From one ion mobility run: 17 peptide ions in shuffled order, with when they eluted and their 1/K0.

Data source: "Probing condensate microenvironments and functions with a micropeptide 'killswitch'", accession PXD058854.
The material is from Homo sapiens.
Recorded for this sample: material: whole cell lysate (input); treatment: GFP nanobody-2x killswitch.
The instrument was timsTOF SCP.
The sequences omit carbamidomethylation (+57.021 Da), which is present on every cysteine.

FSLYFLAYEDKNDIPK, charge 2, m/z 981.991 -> 1/K0 1.270, RT 48.9 min
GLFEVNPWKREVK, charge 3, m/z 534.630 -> 1/K0 0.807, RT 35.6 min
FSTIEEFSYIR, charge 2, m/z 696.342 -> 1/K0 0.971, RT 42.9 min
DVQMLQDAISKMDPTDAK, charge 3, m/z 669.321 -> 1/K0 0.914, RT 45.5 min
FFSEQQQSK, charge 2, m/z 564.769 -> 1/K0 0.882, RT 16.1 min
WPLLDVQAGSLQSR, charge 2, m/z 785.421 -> 1/K0 1.050, RT 46.2 min
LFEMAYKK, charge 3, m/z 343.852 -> 1/K0 0.685, RT 24.8 min
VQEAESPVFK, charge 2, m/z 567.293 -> 1/K0 0.900, RT 21.9 min
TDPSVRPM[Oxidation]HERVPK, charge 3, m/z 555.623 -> 1/K0 0.836, RT 11.7 min
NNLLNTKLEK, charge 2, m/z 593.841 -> 1/K0 0.962, RT 22.9 min
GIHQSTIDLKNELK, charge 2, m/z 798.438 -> 1/K0 1.109, RT 25.3 min
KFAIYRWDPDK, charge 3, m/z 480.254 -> 1/K0 0.748, RT 30.2 min
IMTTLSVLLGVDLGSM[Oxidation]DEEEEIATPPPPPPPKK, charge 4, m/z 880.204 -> 1/K0 1.135, RT 57.6 min
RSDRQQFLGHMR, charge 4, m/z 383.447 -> 1/K0 0.712, RT 15.0 min
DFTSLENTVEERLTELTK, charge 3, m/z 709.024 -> 1/K0 0.902, RT 59.6 min
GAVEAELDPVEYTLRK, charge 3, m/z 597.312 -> 1/K0 0.866, RT 38.7 min
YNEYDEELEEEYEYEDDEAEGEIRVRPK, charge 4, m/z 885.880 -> 1/K0 1.024, RT 38.2 min